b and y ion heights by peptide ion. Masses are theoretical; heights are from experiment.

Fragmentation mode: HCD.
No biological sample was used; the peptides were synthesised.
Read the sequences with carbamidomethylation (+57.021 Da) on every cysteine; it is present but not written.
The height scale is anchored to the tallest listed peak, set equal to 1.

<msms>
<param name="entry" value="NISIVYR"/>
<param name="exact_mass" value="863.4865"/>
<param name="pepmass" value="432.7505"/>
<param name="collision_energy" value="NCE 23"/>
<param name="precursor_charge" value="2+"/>
<mz>175.1190 338.1823 428.2504 437.2507 527.3188 690.3821</mz>
<intensity>0.467 0.504 0.254 1.000 0.115 0.050</intensity>
<assignment>"y1" "y2" "b4" "y3" "b5" "b6"</assignment>
</msms>

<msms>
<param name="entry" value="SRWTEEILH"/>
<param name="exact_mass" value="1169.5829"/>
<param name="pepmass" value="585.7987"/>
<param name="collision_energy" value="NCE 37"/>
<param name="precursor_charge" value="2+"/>
<mz>156.0768 244.1404 269.1608 330.6586 382.2449 395.1799 430.2197 511.2875 531.2674 640.3301 660.3100 741.3777 789.3526 902.4366 927.4570 1015.5208</mz>
<intensity>1.000 0.040 0.138 0.005 0.009 0.009 0.009 0.005 0.018 0.002 0.111 0.006 0.672 0.263 0.006 0.110</intensity>
<assignment>"y1" "b2" "y2" "b5^2+" "y3" "b6^2+" "b3" "y4" "b4" "y5" "b5" "y6" "b6" "b7" "y7" "b8"</assignment>
</msms>

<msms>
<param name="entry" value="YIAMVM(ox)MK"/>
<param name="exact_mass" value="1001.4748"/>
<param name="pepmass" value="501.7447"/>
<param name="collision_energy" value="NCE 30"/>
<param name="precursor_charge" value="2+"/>
<mz>147.1128 277.1547 278.1533 348.1918 425.1887 524.2571 655.2976 726.3347 839.4188</mz>
<intensity>0.248 0.228 0.074 0.047 0.146 0.151 0.144 1.000 0.088</intensity>
<assignment>"y1" "b2" "y2" "b3" "y3" "y4" "y5" "y6" "y7"</assignment>
</msms>

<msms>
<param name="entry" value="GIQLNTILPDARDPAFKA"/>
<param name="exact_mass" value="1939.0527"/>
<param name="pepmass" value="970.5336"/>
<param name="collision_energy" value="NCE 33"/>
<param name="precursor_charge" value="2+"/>
<mz>171.1128 218.1499 299.1714 365.2183 412.2554 533.3082 627.3461 740.4301 804.4363 875.4734 885.4809 990.5003 1087.5531 1200.6372 1313.7212 1407.7590 1414.7689 1528.8118 1641.8959</mz>
<intensity>0.187 0.189 0.705 0.102 0.152 0.348 0.099 0.078 0.081 0.710 0.057 0.072 1.000 0.620 0.268 0.334 0.281 0.246 0.113</intensity>
<assignment>"b2" "y2" "b3" "y3" "b4" "y5" "b6" "b7" "y7" "y8" "y16^2+" "y9" "y10" "y11" "y12" "b13" "y13" "y14" "y15"</assignment>
</msms>

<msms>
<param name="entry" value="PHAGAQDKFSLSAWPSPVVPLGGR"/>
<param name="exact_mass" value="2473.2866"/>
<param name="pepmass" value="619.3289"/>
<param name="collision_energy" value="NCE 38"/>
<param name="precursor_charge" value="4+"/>
<mz>175.1190 232.1404 235.1190 250.1530 289.1619 299.6872 306.1561 339.1537 363.1775 397.7478 402.2459 434.2146 441.2638 476.7354 489.7902 499.2987 520.2514 562.2732 576.7935 598.3671 620.3094 655.8280 677.3002 697.4355 748.8677 794.4883 797.3940 805.3951 881.5203 952.4636 978.5731 1039.4956 1152.5796 1310.6488 1496.7281</mz>
<intensity>0.089 0.012 0.345 0.158 0.096 0.022 0.054 0.008 0.012 0.115 0.097 0.048 0.009 0.014 0.015 1.000 0.025 0.051 0.022 0.265 0.049 0.114 0.089 0.104 0.077 0.445 0.020 0.039 0.104 0.019 0.094 0.012 0.014 0.036 0.022</intensity>
<assignment>"y1" "y2" "b2" "y5^2+" "y3" "y6^2+" "b3" "b7^2+" "b4" "y8^2+" "y4" "b5" "y9^2+" "b9^2+" "y10^2+" "y5" "b10^2+" "b6" "b11^2+" "y6" "b12^2+" "b13^2+" "b7" "y7" "b14^2+" "y8" "b15^2+" "b8" "y9" "b9" "y10" "b10" "b11" "b13" "b14"</assignment>
</msms>

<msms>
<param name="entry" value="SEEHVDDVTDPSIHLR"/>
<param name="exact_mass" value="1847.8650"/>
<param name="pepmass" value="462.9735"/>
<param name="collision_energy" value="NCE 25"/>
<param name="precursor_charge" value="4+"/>
<mz>175.1190 213.1346 217.0819 241.4818 242.0953 269.6766 288.2030 291.6295 313.1927 313.5067 346.5294 349.1430 361.7190 406.6565 419.2325 425.2619 456.1907 469.7563 483.1834 501.9232 506.7145 519.2905 538.3460 544.9374 564.2280 576.8040 582.2518 587.9516 625.3780 634.3175 656.2704 683.8517 697.2787 722.4308 812.3057 837.4577 911.3741 938.5054 1012.4218 1127.4487</mz>
<intensity>0.024 0.023 0.147 0.005 0.002 0.018 0.031 0.004 0.014 0.012 0.005 0.023 1.000 0.060 0.101 0.119 0.019 0.162 0.041 0.011 0.015 0.020 0.067 0.072 0.019 0.014 0.013 0.027 0.098 0.021 0.003 0.017 0.023 0.175 0.248 0.030 0.081 0.021 0.003 0.009</intensity>
<assignment>"y1" "y3^2+" "b2" "y6^3+" "b4^2+" "y4^2+" "y2" "b5^2+" "y5^2+" "y8^3+" "y9^3+" "b6^2+" "y6^2+" "b7^2+" "y7^2+" "y3" "b8^2+" "y8^2+" "b4" "y13^3+" "b9^2+" "y9^2+" "y4" "y14^3+" "b10^2+" "y10^2+" "b5" "y15^3+" "y5" "y11^2+" "b12^2+" "y12^2+" "b6" "y6" "b7" "y7" "b8" "y8" "b9" "b10"</assignment>
</msms>

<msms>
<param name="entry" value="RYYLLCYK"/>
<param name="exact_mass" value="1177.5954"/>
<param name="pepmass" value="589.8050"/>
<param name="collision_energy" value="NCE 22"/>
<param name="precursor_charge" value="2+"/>
<mz>147.1128 310.1761 355.2052 435.2206 470.2068 483.2350 583.2908 596.3191 709.4032 869.4338 1022.5016 1032.4972</mz>
<intensity>0.643 0.972 0.049 0.133 0.476 0.045 0.173 0.276 0.766 1.000 0.145 0.762</intensity>
<assignment>"y1" "y2" "b5^2+" "b6^2+" "y3" "b3" "y4" "b4" "b5" "b6" "y7" "b7"</assignment>
</msms>

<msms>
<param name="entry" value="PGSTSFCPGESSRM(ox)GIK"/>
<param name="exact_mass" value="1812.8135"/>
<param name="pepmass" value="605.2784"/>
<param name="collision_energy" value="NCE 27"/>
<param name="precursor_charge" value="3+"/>
<mz>147.1128 155.0815 242.1135 260.1969 317.2183 343.1612 397.7131 430.1932 462.2344 464.2537 539.2715 577.2617 619.2868 675.7908 692.8210 707.3868 736.3370 737.2923 777.8192 786.8609 794.4189 830.3769 834.3451 834.3613 858.8876 891.3665 923.4615 980.4830 1020.4091 1077.5358 1237.5664</mz>
<intensity>0.082 0.244 0.126 0.006 0.006 0.051 0.039 0.037 0.006 0.007 0.235 0.059 0.161 0.014 0.195 0.022 0.327 0.043 0.042 0.245 0.076 0.548 0.061 0.061 1.000 0.011 0.015 0.026 0.012 0.155 0.023</intensity>
<assignment>"y1" "b2" "b3" "y2" "y3" "b4" "y7^2+" "b5" "y8^2+" "y4" "y10^2+" "b6" "y11^2+" "b13^2+" "y12^2+" "y6" "y13^2+" "b7" "b15^2+" "y14^2+" "y7" "y15^2+" "b8" "b16^2+" "y16^2+" "b9" "y8" "y9" "b10" "y10" "y11"</assignment>
</msms>

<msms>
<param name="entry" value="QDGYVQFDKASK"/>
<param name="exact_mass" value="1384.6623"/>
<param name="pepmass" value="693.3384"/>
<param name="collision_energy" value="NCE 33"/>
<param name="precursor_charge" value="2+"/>
<mz>147.1128 234.1448 244.0928 301.1143 305.1819 412.2191 433.2769 461.7533 464.1776 543.2849 548.3038 563.2460 571.7957 620.2856 691.3046 695.3723 823.4308 838.3730 922.4993 953.4000 1085.5626 1142.5841 1152.5320 1239.5641 1257.6110</mz>
<intensity>0.323 0.579 0.472 0.428 0.514 0.041 0.702 0.179 0.251 0.036 0.462 0.114 0.246 0.069 0.012 1.000 0.978 0.025 0.938 0.013 0.133 0.393 0.026 0.046 0.157</intensity>
<assignment>"y1" "y2" "b2" "b3" "y3" "y7^2+" "y4" "y8^2+" "b4" "y9^2+" "y5" "b5" "y10^2+" "b11^2+" "b6" "y6" "y7" "b7" "y8" "b8" "y9" "y10" "b10" "b11" "y11"</assignment>
</msms>

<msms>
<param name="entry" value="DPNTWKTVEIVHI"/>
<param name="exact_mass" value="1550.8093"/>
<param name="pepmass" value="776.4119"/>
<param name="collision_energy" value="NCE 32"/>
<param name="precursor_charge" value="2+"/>
<mz>132.1019 213.0870 269.1608 327.1299 368.2292 428.1776 481.3133 536.2589 613.3506 614.2569 710.8646 718.8984 810.4720 843.3995 938.5670 942.4680 1071.5105 1124.6462 1184.5946 1283.6631</mz>
<intensity>0.020 0.070 1.000 0.037 0.128 0.142 0.055 0.047 0.053 0.073 0.079 0.514 0.166 0.051 0.139 0.043 0.109 0.100 0.049 0.109</intensity>
<assignment>"y1" "b2" "y2" "b3" "y3" "b4" "y4" "b9^2+" "y10^2+" "b5" "b12^2+" "y12^2+" "y7" "b7" "y8" "b8" "b9" "y9" "b10" "b11"</assignment>
</msms>

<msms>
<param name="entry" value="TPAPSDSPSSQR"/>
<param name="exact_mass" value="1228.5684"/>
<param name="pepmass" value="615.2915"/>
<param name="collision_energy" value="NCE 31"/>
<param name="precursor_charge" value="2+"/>
<mz>175.1190 199.1077 270.1448 367.1976 454.2296 477.2416 480.7227 516.2413 564.7676 569.2566 574.2944 661.3264 776.3533 863.3854 960.4381 1031.4752</mz>
<intensity>0.045 0.409 0.521 0.034 0.015 0.022 0.988 0.380 0.250 0.052 0.142 0.259 0.110 0.188 1.000 0.306</intensity>
<assignment>"y1" "b2" "b3" "b4" "b5" "y4" "y9^2+" "y10^2+" "y11^2+" "b6" "y5" "y6" "y7" "y8" "y9" "y10"</assignment>
</msms>

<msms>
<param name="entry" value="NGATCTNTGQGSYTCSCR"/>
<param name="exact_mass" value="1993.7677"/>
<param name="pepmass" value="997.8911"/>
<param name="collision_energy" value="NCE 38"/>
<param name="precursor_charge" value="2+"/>
<mz>172.0717 175.1190 243.1088 335.1496 344.1565 422.1816 504.1871 582.2123 605.2348 683.2599 820.3254 846.3233 933.3553 990.3768 1118.4353 1175.4568 1276.5045 1390.5475 1491.5951 1651.6257</mz>
<intensity>0.364 0.195 0.479 0.130 0.198 0.275 0.014 0.370 0.032 0.422 0.016 0.331 0.267 1.000 0.240 0.789 0.440 0.327 0.173 0.084</intensity>
<assignment>"b2" "y1" "b3" "y2" "b4" "y3" "b5" "y4" "b6" "y5" "b8" "y6" "y7" "y8" "y9" "y10" "y11" "y12" "y13" "y14"</assignment>
</msms>

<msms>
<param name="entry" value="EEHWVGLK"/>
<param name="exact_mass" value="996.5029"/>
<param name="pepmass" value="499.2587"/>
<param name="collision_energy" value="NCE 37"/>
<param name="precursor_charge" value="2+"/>
<mz>147.1128 259.0925 260.1969 317.2183 370.2161 396.1514 416.2867 434.7374 582.2307 602.3661 681.2991 738.3206 739.4250 851.4046 868.4676</mz>
<intensity>1.000 0.032 0.217 0.619 0.411 0.762 0.479 0.019 0.179 0.537 0.065 0.186 0.138 0.018 0.022</intensity>
<assignment>"y1" "b2" "y2" "y3" "y6^2+" "b3" "y4" "y7^2+" "b4" "y5" "b5" "b6" "y6" "b7" "y7"</assignment>
</msms>